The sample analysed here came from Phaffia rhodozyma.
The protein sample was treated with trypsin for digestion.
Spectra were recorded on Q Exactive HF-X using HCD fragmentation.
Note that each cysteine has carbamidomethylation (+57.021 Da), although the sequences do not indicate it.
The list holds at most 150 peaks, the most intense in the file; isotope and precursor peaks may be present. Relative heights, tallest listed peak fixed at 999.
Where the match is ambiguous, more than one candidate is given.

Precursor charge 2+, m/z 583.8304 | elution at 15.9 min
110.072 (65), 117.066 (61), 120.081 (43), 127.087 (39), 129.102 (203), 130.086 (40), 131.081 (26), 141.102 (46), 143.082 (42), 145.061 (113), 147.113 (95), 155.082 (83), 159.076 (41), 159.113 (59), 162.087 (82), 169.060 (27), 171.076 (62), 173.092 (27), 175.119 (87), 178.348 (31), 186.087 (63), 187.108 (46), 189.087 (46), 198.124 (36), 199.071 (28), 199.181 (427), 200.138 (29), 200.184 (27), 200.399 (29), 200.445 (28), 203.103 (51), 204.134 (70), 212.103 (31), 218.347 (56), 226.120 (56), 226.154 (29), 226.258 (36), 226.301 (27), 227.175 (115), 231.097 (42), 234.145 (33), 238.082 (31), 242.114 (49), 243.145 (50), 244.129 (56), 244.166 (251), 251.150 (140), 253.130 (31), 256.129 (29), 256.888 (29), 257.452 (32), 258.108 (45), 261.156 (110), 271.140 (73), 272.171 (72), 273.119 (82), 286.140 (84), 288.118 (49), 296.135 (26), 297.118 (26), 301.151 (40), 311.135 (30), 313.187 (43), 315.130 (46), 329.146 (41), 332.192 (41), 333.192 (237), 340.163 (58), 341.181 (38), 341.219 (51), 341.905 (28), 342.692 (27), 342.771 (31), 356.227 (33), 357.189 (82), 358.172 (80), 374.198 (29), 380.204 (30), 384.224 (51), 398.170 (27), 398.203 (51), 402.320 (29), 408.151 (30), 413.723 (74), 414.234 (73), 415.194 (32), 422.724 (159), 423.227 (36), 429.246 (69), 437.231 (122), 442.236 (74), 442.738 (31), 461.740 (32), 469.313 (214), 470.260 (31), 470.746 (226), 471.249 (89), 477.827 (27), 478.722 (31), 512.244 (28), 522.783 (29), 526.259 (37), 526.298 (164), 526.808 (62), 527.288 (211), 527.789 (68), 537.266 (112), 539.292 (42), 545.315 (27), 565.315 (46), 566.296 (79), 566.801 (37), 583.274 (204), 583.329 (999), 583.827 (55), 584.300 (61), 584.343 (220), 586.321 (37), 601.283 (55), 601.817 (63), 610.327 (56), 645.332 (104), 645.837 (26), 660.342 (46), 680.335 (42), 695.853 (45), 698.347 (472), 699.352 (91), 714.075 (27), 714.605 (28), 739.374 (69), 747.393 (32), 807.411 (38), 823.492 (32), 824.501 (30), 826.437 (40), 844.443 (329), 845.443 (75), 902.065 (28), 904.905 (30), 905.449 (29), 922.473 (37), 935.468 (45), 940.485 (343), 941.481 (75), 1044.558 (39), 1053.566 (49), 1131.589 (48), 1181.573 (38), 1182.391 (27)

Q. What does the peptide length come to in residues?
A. It contains 11 residues.

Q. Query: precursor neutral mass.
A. By the relation M = (m/z − 1.00728) × 2, M is 1165.646 Da.

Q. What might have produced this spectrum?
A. ILK[GG]DGPPAGGK
Assignment confidence: 99%

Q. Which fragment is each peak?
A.
129.102,y1-H2O
130.086,y1-NH3
147.113,y1
186.087,int AGG
187.108,y2-NH3
199.181,a2
200.184,a2 M+1
204.134,y2
226.120,int PAG
227.175,b2
243.145,y3-H2O
244.129,y3-NH3
261.156,y3
332.192,y4
415.194,int K[GG]DG
429.246,y5
461.740,y9-H2O 2+
469.313,b3
470.746,y9 2+
471.249,y9 2+ M+1
512.244,int K[GG]DGP
526.298,y6
527.288,y10 2+
527.789,y10 2+ M+1
566.296,y7-NH3
583.827,p 2+
680.335,y8-H2O
698.347,y8
699.352,y8 M+1
922.473,y9-H2O
940.485,y9
941.481,y9 M+1
1053.566,y10
Probably mixed in: SGQSTSASSLPHAHSAPK (3+), giving b2 145.061, y2 244.166, b3 273.119, y5 539.292, y6 610.327, y7 747.393, y8 844.443, y10 1044.558, y11 1131.589